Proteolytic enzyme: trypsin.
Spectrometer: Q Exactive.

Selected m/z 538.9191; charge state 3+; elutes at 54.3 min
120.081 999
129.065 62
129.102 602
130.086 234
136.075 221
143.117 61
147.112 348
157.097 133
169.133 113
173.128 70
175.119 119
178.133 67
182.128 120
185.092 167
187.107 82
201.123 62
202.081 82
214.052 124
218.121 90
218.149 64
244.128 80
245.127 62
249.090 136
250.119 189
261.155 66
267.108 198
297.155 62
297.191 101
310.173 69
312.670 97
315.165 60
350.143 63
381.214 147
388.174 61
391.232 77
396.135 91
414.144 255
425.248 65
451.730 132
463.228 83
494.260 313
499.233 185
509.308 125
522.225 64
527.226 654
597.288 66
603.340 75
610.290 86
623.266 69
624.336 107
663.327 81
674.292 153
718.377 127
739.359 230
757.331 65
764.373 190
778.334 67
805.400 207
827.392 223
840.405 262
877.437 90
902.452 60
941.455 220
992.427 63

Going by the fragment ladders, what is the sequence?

The precursor ion at m/z 538.9191 carries charge 3+, so its neutral mass is 1613.735 Da.

Reading from the C-terminal end, the y series starts at water plus a proton (19.018):
y1 147.112: +128.094 = K
y2 218.149: +71.037 = A
y3 381.214: +163.065 = Y
y4 509.308: +128.094 = K
y5 624.336: +115.028 = D
y6 739.359: +115.023 = D
y7 840.405: +101.046 = T
y8 941.455: +101.050 = T
Between the last y ion and the whole peptide (MH+): 673.29 = an unread stretch

Take a proton (1.007) as the start and read the b series from the N-terminus:
b2 267.108: +266.101 = a gap that could be E + H
b3 414.144: +147.036 = M(+15.99)
b4 527.226: +113.082 = L/I
b5 674.292: +147.066 = F

These steps get as far as [266.101]M[Oxidation]LFTTDDKYAK, leaving the gaps open. Each L may be isoleucine.

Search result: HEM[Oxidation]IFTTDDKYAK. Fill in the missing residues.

266.101: HE, 266.102 by calculation
Total: 1613.740 Da calculated, 1613.735 Da from the precursor.

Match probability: 0.99
Interpreted peaks:
120.08 → immonium F
129.10 → y1-H2O
130.09 → y1-NH3
136.08 → immonium Y
147.11 → y1
201.12 → y2-NH3
218.15 → y2
244.13 → int(DK)
267.11 → b2
312.67 → y5++
350.14 → b3-CH4SO
381.21 → y3
388.17 → b6++
396.14 → b3-H2O
414.14 → b3
463.23 → b4-CH4SO
499.23 → a4
509.31 → y4
527.23 → b4
624.34 → y5
674.29 → b5
739.36 → y6
757.33 → b6-H2O
840.41 → y7
941.46 → y8